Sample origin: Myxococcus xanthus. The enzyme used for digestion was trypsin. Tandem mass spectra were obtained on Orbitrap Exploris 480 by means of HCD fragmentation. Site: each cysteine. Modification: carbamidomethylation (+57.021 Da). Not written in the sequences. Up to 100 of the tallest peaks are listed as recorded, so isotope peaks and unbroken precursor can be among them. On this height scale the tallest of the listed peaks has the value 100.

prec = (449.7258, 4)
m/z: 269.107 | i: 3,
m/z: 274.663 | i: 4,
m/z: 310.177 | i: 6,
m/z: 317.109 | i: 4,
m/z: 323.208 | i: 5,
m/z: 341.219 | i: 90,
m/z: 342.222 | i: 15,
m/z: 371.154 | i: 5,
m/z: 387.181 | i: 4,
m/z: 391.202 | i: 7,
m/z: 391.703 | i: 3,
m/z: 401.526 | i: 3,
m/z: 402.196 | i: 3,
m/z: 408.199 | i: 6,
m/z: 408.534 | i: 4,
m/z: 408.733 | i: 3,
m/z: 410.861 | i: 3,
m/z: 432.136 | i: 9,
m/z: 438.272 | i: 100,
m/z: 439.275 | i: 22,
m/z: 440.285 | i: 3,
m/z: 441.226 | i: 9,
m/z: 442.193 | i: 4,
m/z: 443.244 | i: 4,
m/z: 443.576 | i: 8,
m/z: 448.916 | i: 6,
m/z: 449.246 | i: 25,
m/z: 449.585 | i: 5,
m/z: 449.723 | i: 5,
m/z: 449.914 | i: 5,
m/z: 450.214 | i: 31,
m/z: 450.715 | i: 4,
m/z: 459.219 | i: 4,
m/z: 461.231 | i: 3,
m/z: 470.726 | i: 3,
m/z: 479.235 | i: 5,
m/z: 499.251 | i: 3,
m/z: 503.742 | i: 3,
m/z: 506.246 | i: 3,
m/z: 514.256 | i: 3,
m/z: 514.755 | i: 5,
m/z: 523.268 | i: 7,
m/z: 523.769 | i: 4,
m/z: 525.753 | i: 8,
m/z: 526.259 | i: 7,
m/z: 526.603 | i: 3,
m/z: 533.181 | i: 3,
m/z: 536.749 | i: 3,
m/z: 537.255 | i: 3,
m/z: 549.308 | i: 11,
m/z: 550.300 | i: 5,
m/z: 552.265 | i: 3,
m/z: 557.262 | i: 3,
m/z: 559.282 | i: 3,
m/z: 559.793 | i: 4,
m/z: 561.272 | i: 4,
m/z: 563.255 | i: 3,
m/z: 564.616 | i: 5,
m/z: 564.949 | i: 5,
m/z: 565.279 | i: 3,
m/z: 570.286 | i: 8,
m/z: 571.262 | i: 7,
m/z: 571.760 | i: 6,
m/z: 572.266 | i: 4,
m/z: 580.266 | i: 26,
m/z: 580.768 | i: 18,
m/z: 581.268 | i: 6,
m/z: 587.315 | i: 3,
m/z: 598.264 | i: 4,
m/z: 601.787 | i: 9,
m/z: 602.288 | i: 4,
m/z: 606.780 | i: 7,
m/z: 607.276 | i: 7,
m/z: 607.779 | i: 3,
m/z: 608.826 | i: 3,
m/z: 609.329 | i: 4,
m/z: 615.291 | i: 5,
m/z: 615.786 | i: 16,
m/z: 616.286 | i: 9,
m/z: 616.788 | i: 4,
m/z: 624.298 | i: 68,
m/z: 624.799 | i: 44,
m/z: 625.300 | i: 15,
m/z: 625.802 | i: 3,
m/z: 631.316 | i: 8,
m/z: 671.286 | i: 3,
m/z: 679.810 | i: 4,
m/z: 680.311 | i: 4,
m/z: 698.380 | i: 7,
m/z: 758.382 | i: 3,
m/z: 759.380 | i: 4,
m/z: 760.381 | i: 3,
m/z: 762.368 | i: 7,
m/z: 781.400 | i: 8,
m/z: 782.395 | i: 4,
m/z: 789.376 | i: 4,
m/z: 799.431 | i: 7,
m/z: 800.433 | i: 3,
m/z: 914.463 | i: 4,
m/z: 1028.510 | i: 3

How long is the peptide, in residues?
Its length is 17 residues.

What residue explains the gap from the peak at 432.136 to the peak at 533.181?
They sit 101.045 apart, and that matches threonine (T) (residue mass 101.048).

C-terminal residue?
It is lysine (K).

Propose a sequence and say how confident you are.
{"SDNDTKKPTGDAQPPPK": 0.99}

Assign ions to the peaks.
317.109 → b3
323.208 → y3-H2O
341.219 → y3
342.222 → y3 M+1
371.154 → internal-PTGD
387.181 → b11(3+)
410.861 → b12(3+)
432.136 → b4
438.272 → y4
439.275 → y4 M+1
442.193 → internal-PTGDA
459.219 → internal-NDTK
533.181 → b5
549.308 → y5-NH3
559.793 → y11-NH3(2+)
570.286 → y16(3+)
571.262 → b11-H2O(2+)
571.760 → b11-H2O(2+) M+1
572.266 → b11-H2O(2+) M+2
580.266 → b11(2+)
580.768 → b11(2+) M+1
581.268 → b11(2+) M+2
606.780 → b12-H2O(2+)
615.786 → b12(2+)
616.286 → b12(2+) M+1
616.788 → b12(2+) M+2
679.810 → b13(2+)
680.311 → b13(2+) M+1
789.376 → b7

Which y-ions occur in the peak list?
y3, y4 and y16.